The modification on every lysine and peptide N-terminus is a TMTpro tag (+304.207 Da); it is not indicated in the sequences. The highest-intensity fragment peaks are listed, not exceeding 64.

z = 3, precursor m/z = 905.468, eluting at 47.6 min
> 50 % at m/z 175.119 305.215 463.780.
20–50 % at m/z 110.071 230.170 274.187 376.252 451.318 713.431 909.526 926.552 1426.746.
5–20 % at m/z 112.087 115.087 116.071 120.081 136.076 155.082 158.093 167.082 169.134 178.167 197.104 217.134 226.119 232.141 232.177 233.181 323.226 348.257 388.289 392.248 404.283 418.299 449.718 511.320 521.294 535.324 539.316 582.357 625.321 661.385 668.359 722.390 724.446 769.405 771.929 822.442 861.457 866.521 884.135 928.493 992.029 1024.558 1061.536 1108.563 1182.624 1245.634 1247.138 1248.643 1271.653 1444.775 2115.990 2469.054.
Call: AYETM(ox)AGAGVPFSAN(deam)GRPLASGIR
Confidence in the match: strong, 90%
Lower-ranked matches: none
Theoretical neutral mass: 2713.3818 Da | Intensity explained: 55% | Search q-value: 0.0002 | Measured neutral mass: 2713.382 Da
What each peak is: Imm-R-NH3 112.087, Imm-F 120.081, Imm-Y 136.076, y_1-NH3 158.093, y_1 175.119, intact tag 305.215, a_1 348.257, b_1 376.252, y_9²⁺ 463.780, a_2 511.320, y_10²⁺ 521.294, b_2 539.316, b_3 668.359, y_7 713.431, y_14²⁺ 722.390, b_4 769.405, y_15²⁺ 771.929, precursor-CH4SO³⁺ 884.135, y_9-NH3 909.526, y_9 926.552, y_10-NH3 1024.558, b_9-CH4SO 1108.563, y_12-NH3 1182.624, y_14-NH3 1426.746

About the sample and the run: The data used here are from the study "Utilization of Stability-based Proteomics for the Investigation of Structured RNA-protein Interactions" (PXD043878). Source organism: Homo sapiens. Recorded for this sample: strain: LNCaP; material: nuclear lysate. The peptides result from digestion with trypsin. Note that the data were acquired on Orbitrap Exploris 480 with HCD fragmentation.